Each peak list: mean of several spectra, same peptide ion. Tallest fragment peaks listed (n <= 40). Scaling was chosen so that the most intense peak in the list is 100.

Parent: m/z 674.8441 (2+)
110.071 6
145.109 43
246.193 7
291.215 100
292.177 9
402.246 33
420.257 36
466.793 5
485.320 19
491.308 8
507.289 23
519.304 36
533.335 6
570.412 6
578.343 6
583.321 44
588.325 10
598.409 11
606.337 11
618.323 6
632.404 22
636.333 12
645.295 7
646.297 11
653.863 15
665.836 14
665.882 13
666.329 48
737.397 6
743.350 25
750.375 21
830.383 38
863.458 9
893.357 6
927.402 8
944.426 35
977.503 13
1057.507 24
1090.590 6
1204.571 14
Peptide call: [iTRAQ4plex]-FLNSC[Carbamidomethyl]YEK[iTRAQ4plex], 99%
Modifications: an iTRAQ 4-plex tag on the N-terminus, carbamidomethylation on C5 and an iTRAQ 4-plex tag on K8 | Molecular formula: C55[13C]6H93N13[15N]2O17S | Monoisotopic mass: 1347.6737 Da
Peak assignments:
110.071 6 none
145.109 43 intact tag
246.193 7 none
291.215 100 y1
292.177 9 b1
402.246 33 y2-18
420.257 36 y2
466.793 5 none
485.320 19 none
491.308 8 a3
507.289 23 none
519.304 36 b3
533.335 6 none
570.412 6 none
578.343 6 a4
583.321 44 y3
588.325 10 b4-18
598.409 11 none
606.337 11 b4
618.323 6 none
632.404 22 none
636.333 12 none
645.295 7 none
646.297 11 none
653.863 15 none
665.836 14 prec-18^2
665.882 13 none
666.329 48 prec-17^2
737.397 6 none
743.350 25 y4
750.375 21 none
830.383 38 y5
863.458 9 none
893.357 6 none
927.402 8 y6-17
944.426 35 y6
977.503 13 none
1057.507 24 y7
1090.590 6 none
1204.571 14 none

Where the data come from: Sample origin: Plasmodium falciparum. Fragmentation mode: HCD.